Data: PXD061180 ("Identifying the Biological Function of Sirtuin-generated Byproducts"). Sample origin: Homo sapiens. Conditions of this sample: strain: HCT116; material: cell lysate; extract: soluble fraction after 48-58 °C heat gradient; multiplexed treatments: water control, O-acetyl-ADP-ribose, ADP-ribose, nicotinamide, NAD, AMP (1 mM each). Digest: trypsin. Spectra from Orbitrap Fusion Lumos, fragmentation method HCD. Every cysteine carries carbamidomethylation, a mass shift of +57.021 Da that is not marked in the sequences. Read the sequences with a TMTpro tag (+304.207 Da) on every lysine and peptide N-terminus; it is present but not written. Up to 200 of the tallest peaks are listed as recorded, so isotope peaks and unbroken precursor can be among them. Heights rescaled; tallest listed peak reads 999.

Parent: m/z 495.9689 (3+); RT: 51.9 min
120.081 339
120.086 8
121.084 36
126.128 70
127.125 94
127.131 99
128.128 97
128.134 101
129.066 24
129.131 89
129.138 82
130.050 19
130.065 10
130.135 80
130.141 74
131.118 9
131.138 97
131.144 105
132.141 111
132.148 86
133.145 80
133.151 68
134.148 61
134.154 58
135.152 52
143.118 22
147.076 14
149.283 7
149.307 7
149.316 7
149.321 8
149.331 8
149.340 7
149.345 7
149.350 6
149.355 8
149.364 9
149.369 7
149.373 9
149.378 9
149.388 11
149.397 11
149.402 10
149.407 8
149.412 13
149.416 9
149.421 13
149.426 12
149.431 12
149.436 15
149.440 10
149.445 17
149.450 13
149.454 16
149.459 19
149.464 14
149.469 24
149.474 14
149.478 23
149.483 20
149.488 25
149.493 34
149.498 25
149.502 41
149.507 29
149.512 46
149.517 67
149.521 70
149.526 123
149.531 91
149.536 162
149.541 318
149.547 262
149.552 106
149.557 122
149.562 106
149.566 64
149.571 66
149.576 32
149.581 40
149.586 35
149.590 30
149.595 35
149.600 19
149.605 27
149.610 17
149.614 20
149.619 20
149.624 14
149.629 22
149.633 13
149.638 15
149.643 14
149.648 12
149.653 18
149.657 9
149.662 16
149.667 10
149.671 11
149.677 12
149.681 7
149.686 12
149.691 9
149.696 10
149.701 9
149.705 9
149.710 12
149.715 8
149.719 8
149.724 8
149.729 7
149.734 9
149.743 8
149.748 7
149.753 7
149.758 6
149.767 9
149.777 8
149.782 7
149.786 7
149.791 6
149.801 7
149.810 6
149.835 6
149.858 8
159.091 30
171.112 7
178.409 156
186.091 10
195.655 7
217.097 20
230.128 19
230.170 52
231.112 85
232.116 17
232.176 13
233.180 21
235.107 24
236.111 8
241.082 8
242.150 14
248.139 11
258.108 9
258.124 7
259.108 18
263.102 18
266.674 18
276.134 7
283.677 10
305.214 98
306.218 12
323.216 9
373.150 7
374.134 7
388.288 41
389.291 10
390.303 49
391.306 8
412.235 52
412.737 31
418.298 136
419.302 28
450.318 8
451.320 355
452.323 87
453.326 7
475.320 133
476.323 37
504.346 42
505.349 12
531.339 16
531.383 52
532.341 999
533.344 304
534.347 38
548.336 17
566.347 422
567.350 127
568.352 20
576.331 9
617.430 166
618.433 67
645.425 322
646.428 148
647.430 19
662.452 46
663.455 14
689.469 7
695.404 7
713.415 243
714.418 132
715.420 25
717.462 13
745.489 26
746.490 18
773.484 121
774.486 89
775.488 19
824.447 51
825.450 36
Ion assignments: 451.320 (y1); 566.347 (y2); 283.677 (y2++); 713.415 (y3); 418.298 (b1); 475.320 (b2); 532.341 (b3); 645.425 (b4); 773.484 (b5); 548.336 (y2-H2O); 695.404 (y3-H2O); 824.447 (y4-NH3); 412.235 (y4-H2O++); 390.303 (a1); 504.346 (a3); 617.430 (a4); 745.489 (a5); 143.118 (int(GL-CO)); 171.112 (int(GL)); 235.107 (int(FD-CO)); 242.150 (int(LQ)); 248.139 (int(QF-CO)); 263.102 (int(FD)); 276.134 (int(QF)); 120.081 (immonium F); 305.214 (cleaved tag); 126.128 (tag reporter); 127.125 (tag reporter); 127.131 (tag reporter); 128.128 (tag reporter); 128.134 (tag reporter); 129.131 (tag reporter); 129.138 (tag reporter); 130.135 (tag reporter); 130.141 (tag reporter); 131.138 (tag reporter); 131.144 (tag reporter); 132.141 (tag reporter); 132.148 (tag reporter); 133.145 (tag reporter); 133.151 (tag reporter); 134.148 (tag reporter); 134.154 (tag reporter); 135.152 (tag reporter); 121.084 (immonium F 13C); 236.111 (int(FD-CO) 13C); 306.218 (cleaved tag 13C); 391.306 (a1 13C); 412.737 (y4-H2O++ 13C); 419.302 (b1 13C); 452.323 (y1 13C); 453.326 (y1 13C2); 476.323 (b2 13C); 505.349 (a3 13C); 533.344 (b3 13C); 534.347 (b3 13C2); 567.350 (y2 13C); 568.352 (y2 13C2); 618.433 (a4 13C); 646.428 (b4 13C); 647.430 (b4 13C2); 714.418 (y3 13C); 715.420 (y3 13C2); 746.490 (a5 13C); 774.486 (b5 13C); 775.488 (b5 13C2); 825.450 (y4-NH3 13C)
Best match: LGGLQFDK [99%]
Formula: C56[13C]14H114N12[15N]4O18 | Theoretical neutral mass: 1484.8848 Da | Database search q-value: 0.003 | Organism: Homo sapiens | Order not shown by the fragments: none